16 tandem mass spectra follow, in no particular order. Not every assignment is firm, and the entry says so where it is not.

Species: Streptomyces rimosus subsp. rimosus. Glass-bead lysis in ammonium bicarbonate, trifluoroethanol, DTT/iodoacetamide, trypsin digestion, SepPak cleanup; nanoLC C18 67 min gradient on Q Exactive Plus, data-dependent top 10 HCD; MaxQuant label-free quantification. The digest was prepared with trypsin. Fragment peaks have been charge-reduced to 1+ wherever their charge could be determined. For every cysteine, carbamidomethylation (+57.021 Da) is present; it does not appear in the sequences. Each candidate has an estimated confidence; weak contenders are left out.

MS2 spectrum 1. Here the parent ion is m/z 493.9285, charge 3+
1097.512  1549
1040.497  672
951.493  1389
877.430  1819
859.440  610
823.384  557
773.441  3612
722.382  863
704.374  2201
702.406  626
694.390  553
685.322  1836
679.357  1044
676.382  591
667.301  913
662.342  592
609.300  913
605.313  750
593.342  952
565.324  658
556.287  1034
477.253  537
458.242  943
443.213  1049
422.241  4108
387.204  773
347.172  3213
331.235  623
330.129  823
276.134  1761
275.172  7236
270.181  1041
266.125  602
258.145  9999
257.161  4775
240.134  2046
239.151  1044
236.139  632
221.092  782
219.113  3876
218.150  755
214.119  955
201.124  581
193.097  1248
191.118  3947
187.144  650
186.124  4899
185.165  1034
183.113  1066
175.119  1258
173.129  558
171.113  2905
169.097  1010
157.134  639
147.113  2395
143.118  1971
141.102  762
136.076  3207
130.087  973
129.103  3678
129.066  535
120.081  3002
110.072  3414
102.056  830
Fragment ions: 605.313: y6 | 877.430: y9 | 1040.497: y10 | 1097.512: y11 | 171.113: b2 | 270.181: b3 | 143.118: a2 | 110.072: imm(H) | 136.076: imm(Y)
ID: VAVLGYGSQGHAHAL, very likely
Error: +0.4 ppm
Residues whose order the peaks leave open: V1-A2, G7-Q9, G10-L15

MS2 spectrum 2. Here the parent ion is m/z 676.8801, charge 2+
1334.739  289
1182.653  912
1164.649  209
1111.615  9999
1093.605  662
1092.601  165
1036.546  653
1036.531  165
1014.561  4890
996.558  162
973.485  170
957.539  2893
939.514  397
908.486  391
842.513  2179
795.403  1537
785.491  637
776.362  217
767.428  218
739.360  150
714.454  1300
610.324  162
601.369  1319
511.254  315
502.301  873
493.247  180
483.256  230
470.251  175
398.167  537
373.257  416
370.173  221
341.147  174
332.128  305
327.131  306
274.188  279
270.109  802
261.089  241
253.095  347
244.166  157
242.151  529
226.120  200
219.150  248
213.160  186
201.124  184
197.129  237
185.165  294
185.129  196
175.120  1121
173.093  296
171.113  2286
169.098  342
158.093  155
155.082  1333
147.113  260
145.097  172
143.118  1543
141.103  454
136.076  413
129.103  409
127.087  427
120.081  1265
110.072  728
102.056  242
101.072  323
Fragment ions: 175.120: y1 | 274.188: y2 | 373.257: y3 | 502.301: y4 | 601.369: y5 | 714.454: y6 | 785.491: y7 | 842.513: y8 | 957.539: y9 | 1014.561: y10 | 1111.615: y11 | 1182.653: y12 | 171.113: b2 | 242.151: b3 | 511.254: b6 | 158.093: y1-NH3 | 996.558: y10-H2O | 1093.605: y11-H2O | 1164.649: y12-H2O | 493.247: b6-H2O | 143.118: a2 | 483.256: a6 | 127.087: int(PG-CO) | 141.103: int(AP-CO) | 155.082: int(PG) | 169.098: int(AP) | 185.129: int(IA) | 185.165: int(LV-CO) | 213.160: int(LV) | 226.120: int(APG) | 270.109: int(PGN[+0.9840]) | 327.131: int(PGN[+0.9840]G) | 341.147: int(APGN[+0.9840]) | 398.167: int(PGN[+0.9840]GA) | 102.056: imm(E)
ID: GIAPGN[+0.9840]GALVEVVR, near certain
Error: -0.2 ppm
Residues whose order the peaks leave open: G1-I2

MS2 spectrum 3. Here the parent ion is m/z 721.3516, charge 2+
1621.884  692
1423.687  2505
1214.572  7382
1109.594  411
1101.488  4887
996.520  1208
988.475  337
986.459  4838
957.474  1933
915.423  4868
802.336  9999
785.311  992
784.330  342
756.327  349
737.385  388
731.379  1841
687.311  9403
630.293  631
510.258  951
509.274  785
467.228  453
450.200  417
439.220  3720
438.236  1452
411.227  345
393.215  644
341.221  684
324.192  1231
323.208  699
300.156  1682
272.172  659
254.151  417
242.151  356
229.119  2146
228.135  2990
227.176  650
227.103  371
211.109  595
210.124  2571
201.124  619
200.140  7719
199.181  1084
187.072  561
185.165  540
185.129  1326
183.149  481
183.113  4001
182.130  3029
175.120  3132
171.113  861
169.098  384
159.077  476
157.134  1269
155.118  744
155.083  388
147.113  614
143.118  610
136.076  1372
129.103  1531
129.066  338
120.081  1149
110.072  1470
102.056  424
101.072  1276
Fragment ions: 175.120: y1 | 467.228: y3 | 630.293: y4 | 687.311: y5 | 802.336: y6 | 915.423: y7 | 986.459: y8 | 1101.488: y9 | 1214.572: y10 | 228.135: b2 | 341.221: b3 | 450.200: y3-NH3 | 784.330: y6-H2O | 785.311: y6-NH3 | 210.124: b2-H2O | 211.109: b2-NH3 | 323.208: b3-H2O | 324.192: b3-NH3 | 438.236: b4-H2O | 439.220: b4-NH3 | 509.274: b5-H2O | 510.258: b5-NH3 | 737.385: b7-H2O | 957.474: b9-H2O | 101.072: a1 | 200.140: a2 | 157.134: int(AL-CO) | 159.077: int(DA-CO) | 185.129: int(AL) | 187.072: int(DA) | 201.124: int(LD-CO) | 229.119: int(LD) | 300.156: int(LDA) | 102.056: imm(E) | 136.076: imm(Y)
ID: QVLDALN[+0.9840]GYYER, near certain
Error: +0.1 ppm
Residues whose order the peaks leave open: Q1-V2, Y10-E11

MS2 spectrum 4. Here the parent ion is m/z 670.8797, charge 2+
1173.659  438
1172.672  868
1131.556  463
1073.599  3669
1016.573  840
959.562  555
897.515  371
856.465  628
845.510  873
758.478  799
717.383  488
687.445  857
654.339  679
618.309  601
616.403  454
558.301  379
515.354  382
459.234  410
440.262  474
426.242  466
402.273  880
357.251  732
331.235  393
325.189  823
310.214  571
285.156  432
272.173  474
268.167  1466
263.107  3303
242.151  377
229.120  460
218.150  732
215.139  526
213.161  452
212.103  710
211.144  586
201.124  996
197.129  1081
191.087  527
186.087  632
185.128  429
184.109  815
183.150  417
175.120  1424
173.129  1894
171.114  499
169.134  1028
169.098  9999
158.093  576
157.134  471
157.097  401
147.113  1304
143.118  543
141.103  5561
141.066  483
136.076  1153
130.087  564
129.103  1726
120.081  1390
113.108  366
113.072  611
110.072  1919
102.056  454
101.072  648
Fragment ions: 147.113: y1 | 218.150: y2 | 331.235: y3 | 402.273: y4 | 515.354: y5 | 616.403: y6 | 687.445: y7 | 758.478: y8 | 845.510: y9 | 959.562: y10 | 1016.573: y11 | 1073.599: y12 | 1172.672: y13 | 169.098: b2 | 268.167: b3 | 325.189: b4 | 129.103: y1-H2O | 130.087: y1-NH3 | 201.124: y2-NH3 | 141.103: a2 | 143.118: int(AV-CO) | 157.097: int(VG) | 157.134: int(LA-CO) | 171.114: int(AV) | 185.128: int(LA) | 197.129: int(TL-H2O) | 215.139: int(TL) | 285.156: int(AVGG)
ID: [+26.0157]-AAVGGNSAATLALAK, very likely
Error: -0.8 ppm
Residues whose order the peaks leave open: A1-A2

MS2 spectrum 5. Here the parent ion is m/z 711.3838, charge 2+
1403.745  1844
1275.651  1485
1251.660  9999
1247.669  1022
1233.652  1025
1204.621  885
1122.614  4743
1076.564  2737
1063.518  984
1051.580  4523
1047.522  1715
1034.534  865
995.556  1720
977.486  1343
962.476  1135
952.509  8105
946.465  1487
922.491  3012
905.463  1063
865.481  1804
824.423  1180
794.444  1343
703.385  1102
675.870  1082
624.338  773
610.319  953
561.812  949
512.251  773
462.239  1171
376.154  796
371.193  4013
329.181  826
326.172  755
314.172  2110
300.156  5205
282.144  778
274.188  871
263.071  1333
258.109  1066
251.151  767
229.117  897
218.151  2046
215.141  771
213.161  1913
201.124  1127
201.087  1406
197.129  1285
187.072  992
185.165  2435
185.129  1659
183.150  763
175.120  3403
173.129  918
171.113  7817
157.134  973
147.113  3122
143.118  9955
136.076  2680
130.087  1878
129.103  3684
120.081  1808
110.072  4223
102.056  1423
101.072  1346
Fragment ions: 147.113: y1 | 218.151: y2 | 610.319: y5 | 794.444: y7 | 865.481: y8 | 952.509: y9 | 1051.580: y10 | 1122.614: y11 | 561.812: y11^2+ | 1251.660: y12 | 675.870: y13^2+ | 171.113: b2 | 300.156: b3 | 371.193: b4 | 1076.564: b11 | 1204.621: b12 | 1275.651: b13 | 129.103: y1-H2O | 130.087: y1-NH3 | 201.124: y2-NH3 | 329.181: y3-NH3 | 1233.652: y12-H2O | 282.144: b3-H2O | 143.118: a2 | 1247.669: a13 | 157.134: int(AL-CO) | 185.129: int(AL) | 201.087: int(EA) | 229.117: int(VE) | 101.072: imm(Q) | 102.056: imm(E)
ID: AVEAVSAALLEQAK + a sodium ion in place of a proton (+21.982 Da) (site open), very likely

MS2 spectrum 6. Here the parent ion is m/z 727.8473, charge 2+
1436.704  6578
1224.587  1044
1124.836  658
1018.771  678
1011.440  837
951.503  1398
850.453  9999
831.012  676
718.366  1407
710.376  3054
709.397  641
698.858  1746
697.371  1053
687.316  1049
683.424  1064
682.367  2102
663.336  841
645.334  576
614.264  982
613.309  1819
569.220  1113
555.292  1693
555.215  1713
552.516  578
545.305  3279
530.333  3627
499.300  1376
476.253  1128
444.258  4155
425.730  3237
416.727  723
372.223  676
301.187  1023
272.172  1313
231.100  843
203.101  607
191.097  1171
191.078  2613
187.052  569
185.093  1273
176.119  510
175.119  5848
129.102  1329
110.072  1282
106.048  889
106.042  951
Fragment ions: 175.119: y1 | 444.258: y4 | 545.305: y5 | 682.367: y6 | 850.453: y8 | 425.730: y8^2+ | 951.503: y9 | 476.253: y9^2+ | 555.292: y11^2+ | 1224.587: y12 | 663.336: y13^2+ | 231.100: b2 | 1011.440: b10 | 416.727: y8-H2O^2+ | 203.101: a2 | 110.072: imm(H)
ID: ETN[+0.9840]GTTPAHTPTAR, near certain
Error: +0.2 ppm
Residues whose order the peaks leave open: G4-T5, P7-A8, P11-A13

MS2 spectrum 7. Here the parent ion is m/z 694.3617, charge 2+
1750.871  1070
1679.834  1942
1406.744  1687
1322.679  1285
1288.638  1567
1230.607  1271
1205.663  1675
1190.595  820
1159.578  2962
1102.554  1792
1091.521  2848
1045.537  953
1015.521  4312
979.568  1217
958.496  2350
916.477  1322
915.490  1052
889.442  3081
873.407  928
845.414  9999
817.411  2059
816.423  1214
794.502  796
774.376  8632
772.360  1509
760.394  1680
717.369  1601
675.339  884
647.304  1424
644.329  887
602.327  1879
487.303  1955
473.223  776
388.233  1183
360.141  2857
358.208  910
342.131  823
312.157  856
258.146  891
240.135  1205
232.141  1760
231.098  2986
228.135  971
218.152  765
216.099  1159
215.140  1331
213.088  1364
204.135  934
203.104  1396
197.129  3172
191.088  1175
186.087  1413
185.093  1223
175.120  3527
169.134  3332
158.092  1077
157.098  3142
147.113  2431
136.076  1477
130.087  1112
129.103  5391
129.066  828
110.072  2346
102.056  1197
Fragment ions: 175.120: y1 | 388.233: y3 | 487.303: y4 | 602.327: y5 | 774.376: y7 | 845.414: y8 | 958.496: y9 | 1015.521: y10 | 1102.554: y11 | 1159.578: y12 | 1230.607: y13 | 157.098: b2 | 228.135: b3 | 158.092: y1-NH3 | 129.103: a2 | 129.066: int(AG) | 216.099: int(AGS) | 240.135: int(SGL-H2O) | 258.146: int(SGL)
ID: GVAGSGLAGDDVVNR via the M+1 peak, very likely
Residues whose order the peaks leave open: G1-V2, G9-D10, V13-N14

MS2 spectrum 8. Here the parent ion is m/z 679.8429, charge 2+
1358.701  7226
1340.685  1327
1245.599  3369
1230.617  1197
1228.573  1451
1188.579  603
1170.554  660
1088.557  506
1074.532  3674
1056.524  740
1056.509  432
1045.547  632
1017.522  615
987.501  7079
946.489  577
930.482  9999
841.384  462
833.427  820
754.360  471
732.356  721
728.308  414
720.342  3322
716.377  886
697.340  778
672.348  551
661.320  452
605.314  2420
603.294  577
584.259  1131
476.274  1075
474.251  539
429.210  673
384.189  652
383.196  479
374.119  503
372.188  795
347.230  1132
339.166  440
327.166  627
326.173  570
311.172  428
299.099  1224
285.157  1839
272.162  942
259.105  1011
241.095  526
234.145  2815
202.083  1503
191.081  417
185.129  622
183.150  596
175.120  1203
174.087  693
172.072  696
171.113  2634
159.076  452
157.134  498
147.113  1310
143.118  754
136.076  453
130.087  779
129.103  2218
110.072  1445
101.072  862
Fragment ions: 147.113: y1 | 234.145: y2 | 347.230: y3 | 476.274: y4 | 605.314: y5 | 720.342: y6 | 833.427: y7 | 930.482: y8 | 987.501: y9 | 1074.532: y10 | 1188.579: y11 | 1245.599: y12 | 171.113: b2 | 285.157: b3 | 372.188: b4 | 429.210: b5 | 129.103: y1-H2O | 130.087: y1-NH3 | 1056.524: y10-H2O | 1228.573: y12-NH3 | 143.118: a2 | 172.072: int(GN) | 174.087: int(NS-CO) | 202.083: int(NS) | 241.095: int(GNS-H2O) | 259.105: int(GNS) | 326.173: int(PLD) | 374.119: int(DEE) | 383.196: int(GPLD) | 584.259: int(PLDEE) | 697.340: int(PLDEEI)
ID: IGNSGPLDEEISK, near certain
Error: -0.9 ppm
Residues whose order the peaks leave open: none

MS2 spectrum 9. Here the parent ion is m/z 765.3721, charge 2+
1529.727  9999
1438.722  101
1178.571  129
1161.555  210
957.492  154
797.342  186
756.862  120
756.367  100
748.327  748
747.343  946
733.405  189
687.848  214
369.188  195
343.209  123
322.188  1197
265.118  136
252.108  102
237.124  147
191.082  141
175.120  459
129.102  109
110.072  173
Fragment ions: 175.120: y1 | 733.405: y6 | 1161.555: y10 | 687.848: y12^2+ | 369.188: b3 | 797.342: b7 | 1178.571: b11-NH3 | 756.367: precursor-H2O^2+ | 756.862: precursor-NH3^2+
ID: [+26.0157]-EGRPSEDAILTCR, toss-up

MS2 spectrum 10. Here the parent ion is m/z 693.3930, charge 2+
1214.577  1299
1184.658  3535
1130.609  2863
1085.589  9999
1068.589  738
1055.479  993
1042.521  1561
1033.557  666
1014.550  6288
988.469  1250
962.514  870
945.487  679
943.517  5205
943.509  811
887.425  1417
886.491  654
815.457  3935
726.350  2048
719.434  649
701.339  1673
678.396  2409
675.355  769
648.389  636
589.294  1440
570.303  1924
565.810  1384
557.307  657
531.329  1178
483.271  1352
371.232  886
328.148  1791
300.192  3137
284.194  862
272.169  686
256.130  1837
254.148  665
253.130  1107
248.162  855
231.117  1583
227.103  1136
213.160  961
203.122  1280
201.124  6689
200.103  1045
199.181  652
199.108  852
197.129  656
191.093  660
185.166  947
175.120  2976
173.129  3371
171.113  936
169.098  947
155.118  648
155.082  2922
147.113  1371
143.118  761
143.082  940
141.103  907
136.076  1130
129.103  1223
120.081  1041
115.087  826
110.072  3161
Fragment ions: 175.120: y1 | 531.329: y5 | 678.396: y6 | 815.457: y7 | 886.491: y8 | 943.509: y9 | 1014.550: y10 | 1085.589: y11 | 1184.658: y12 | 201.124: b2 | 300.192: b3 | 371.232: b4 | 173.129: a2 | 115.087: int(AA-CO) | 143.082: int(AA) | 143.118: int(VA-CO) | 171.113: int(VA) | 185.166: int(LV-CO) | 200.103: int(AAG) | 213.160: int(LV) | 110.072: imm(H) | 120.081: imm(F)
ID: SLVAAGAHFTALAR via the M+1 peak, near certain
Residues whose order the peaks leave open: S1-L2, T10-A13

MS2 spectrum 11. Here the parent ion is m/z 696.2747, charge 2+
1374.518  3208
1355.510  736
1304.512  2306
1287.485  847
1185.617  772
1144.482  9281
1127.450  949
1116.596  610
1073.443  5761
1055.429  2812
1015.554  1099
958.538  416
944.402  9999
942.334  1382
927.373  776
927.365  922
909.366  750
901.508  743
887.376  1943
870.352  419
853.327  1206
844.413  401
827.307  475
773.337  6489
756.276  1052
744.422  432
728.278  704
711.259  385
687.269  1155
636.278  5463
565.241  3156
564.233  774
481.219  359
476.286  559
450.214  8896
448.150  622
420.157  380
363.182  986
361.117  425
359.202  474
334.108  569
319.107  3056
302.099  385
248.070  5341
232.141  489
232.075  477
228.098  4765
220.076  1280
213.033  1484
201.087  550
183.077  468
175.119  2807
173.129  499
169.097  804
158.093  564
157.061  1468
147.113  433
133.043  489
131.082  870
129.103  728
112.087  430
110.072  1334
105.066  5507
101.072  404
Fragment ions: none
ID: not identified

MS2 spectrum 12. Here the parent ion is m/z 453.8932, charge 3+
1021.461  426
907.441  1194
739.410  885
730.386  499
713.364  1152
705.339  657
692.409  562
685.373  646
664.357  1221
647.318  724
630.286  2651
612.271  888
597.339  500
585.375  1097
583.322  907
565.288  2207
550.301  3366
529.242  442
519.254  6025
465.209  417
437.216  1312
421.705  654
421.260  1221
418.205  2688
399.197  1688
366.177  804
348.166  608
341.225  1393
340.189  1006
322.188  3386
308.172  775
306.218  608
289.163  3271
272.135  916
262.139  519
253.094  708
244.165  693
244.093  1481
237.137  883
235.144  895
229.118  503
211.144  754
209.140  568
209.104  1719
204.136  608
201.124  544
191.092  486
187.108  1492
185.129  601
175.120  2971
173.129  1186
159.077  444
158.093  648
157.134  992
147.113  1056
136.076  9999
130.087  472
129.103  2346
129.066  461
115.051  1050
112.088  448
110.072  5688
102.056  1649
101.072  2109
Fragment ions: 175.120: y1 | 289.163: y2 | 418.205: y3 | 519.254: y4 | 647.318: y5 | 185.129: b2 | 322.188: b3 | 421.260: b4 | 550.301: b5 | 713.364: b6 | 158.093: y1-NH3 | 272.135: y2-NH3 | 630.286: y5-NH3 | 1021.461: y8-NH3 | 157.134: a2 | 685.373: a6 | 201.124: int(VE-CO) | 209.104: int(AH) | 209.140: int(HV-CO) | 229.118: int(VE) | 237.137: int(HV) | 244.093: int(EN) | 308.172: int(AHV) | 348.166: int(HVE-H2O) | 366.177: int(HVE) | 437.216: int(AHVE) | 529.242: int(HVEY) | 101.072: imm(Q) | 102.056: imm(E) | 110.072: imm(H) | 112.088: imm(R-NH3) | 136.076: imm(Y)
ID: IAHVEYQTENR, near certain
Error: -0.1 ppm
Residues whose order the peaks leave open: I1-A2

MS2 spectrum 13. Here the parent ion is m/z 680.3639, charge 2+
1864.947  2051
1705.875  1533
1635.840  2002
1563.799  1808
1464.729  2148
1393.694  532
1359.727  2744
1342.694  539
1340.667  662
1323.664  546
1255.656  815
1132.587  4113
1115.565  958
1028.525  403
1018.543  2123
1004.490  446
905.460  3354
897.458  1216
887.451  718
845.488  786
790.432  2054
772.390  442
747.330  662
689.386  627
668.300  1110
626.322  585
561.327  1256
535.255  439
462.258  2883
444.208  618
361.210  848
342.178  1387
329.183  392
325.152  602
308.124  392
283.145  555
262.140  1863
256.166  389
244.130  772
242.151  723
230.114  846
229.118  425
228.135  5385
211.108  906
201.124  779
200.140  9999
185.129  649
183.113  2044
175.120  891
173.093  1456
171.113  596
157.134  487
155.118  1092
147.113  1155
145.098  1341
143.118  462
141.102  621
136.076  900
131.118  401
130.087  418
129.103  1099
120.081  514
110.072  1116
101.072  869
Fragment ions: 147.113: y1 | 262.140: y2 | 361.210: y3 | 462.258: y4 | 561.327: y5 | 689.386: y6 | 790.432: y7 | 905.460: y8 | 1018.543: y9 | 1132.587: y10 | 228.135: b2 | 342.178: b3 | 129.103: y1-H2O | 130.087: y1-NH3 | 244.130: y2-H2O | 887.451: y8-H2O | 1115.565: y10-NH3 | 211.108: b2-NH3 | 325.152: b3-NH3 | 200.140: a2 | 183.113: int(VT-H2O) | 201.124: int(VT) | 229.118: int(LD) | 230.114: int(TQ) | 329.183: int(TQV) | 444.208: int(NLDT) | 101.072: imm(Q)
ID: NLNLDTQVTVDK, very likely
Error: +6.7 ppm
Residues whose order the peaks leave open: N1-L2

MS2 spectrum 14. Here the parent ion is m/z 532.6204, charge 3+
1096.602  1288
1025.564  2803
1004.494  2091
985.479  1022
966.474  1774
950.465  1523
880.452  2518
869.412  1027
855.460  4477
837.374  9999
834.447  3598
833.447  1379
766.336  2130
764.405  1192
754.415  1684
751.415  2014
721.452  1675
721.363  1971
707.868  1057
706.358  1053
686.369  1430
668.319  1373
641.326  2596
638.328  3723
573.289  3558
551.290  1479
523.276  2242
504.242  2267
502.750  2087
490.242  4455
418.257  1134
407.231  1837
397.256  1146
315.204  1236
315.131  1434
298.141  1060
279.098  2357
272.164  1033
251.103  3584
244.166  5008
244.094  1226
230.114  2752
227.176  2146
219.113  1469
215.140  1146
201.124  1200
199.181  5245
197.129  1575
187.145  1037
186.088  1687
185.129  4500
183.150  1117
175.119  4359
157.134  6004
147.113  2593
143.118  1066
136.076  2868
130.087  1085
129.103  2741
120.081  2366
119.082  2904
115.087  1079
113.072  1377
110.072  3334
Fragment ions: 147.113: y1 | 397.256: y3 | 641.326: y5 | 754.415: y6 | 855.460: y7 | 1025.564: y9 | 1096.602: y10 | 185.129: b2 | 129.103: y1-H2O | 130.087: y1-NH3 | 157.134: a2 | 315.131: int(ANE) | 110.072: imm(H)
ID: IAANEAGITLDEHLK via the M+1 peak, near certain
Residues whose order the peaks leave open: I1-A2, A3-E5, G7-I8, D11-E12, H13-L14

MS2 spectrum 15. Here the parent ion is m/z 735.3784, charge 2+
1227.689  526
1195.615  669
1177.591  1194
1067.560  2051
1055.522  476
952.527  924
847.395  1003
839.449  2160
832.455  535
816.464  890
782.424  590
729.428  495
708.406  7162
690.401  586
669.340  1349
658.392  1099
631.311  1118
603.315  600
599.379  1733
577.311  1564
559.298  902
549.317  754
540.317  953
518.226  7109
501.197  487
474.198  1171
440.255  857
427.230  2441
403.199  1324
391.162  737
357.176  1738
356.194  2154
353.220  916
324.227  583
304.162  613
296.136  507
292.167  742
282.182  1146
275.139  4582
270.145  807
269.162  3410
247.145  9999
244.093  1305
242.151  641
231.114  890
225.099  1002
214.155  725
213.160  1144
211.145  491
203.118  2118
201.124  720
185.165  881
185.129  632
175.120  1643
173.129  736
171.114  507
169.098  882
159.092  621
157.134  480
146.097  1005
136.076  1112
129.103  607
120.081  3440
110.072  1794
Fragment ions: 269.162: y2 | 356.194: y3 | 427.230: y4 | 540.317: y5 | 708.406: y7 | 839.449: y8 | 952.527: y9 | 1067.560: y10 | 1195.615: y11 | 275.139: b2 | 403.199: b3 | 518.226: b4 | 631.311: b5 | 690.401: y7-H2O | 501.197: b4-NH3 | 247.145: a2 | 603.315: a5 | 157.134: int(AI-CO) | 169.098: int(PA) | 185.129: int(AI) | 225.099: int(SH) | 244.093: int(QD) | 282.182: int(PAI) | 296.136: int(ASH) | 353.220: int(PAIA) | 357.176: int(QDL) | 391.162: int(FQD) | 440.255: int(PAIAS) | 577.311: int(PAIASH) | 110.072: imm(H) | 120.081: imm(F)
ID: [+26.0157]-TFQDLMPAIASHL, very likely
Error: +2.6 ppm
Residues whose order the peaks leave open: T1-F2, P7-A8, H12-L13

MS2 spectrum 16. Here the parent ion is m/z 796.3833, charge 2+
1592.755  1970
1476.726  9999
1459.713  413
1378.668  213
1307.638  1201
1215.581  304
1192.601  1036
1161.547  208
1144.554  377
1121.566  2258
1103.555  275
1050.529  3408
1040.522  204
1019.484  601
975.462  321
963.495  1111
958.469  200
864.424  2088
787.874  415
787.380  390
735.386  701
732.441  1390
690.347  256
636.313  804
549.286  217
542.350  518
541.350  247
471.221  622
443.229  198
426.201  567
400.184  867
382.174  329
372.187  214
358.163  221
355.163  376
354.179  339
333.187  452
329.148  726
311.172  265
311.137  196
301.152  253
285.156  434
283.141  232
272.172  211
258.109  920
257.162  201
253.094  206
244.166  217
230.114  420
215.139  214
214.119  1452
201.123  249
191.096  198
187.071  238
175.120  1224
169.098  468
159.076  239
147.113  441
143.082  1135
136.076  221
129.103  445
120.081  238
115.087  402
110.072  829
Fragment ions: 175.120: y1 | 549.286: y4 | 636.313: y5 | 735.386: y6 | 864.424: y7 | 963.495: y8 | 1050.529: y9 | 1121.566: y10 | 1192.601: y11 | 1307.638: y12 | 1378.668: y13 | 143.082: b2 | 214.119: b3 | 285.156: b4 | 400.184: b5 | 471.221: b6 | 1103.555: y10-H2O | 382.174: b5-H2O | 115.087: a2 | 257.162: a4 | 372.187: a5 | 443.229: a6 | 787.874: precursor-NH3^2+ | 159.076: int(AS) | 187.071: int(AD) | 215.139: int(TL) | 230.114: int(AAS) | 258.109: int(AAD) | 329.148: int(AAAD)
ID: AAAADAASVEVSCTLR, very likely
Error: -9.5 ppm
Residues whose order the peaks leave open: C13-L15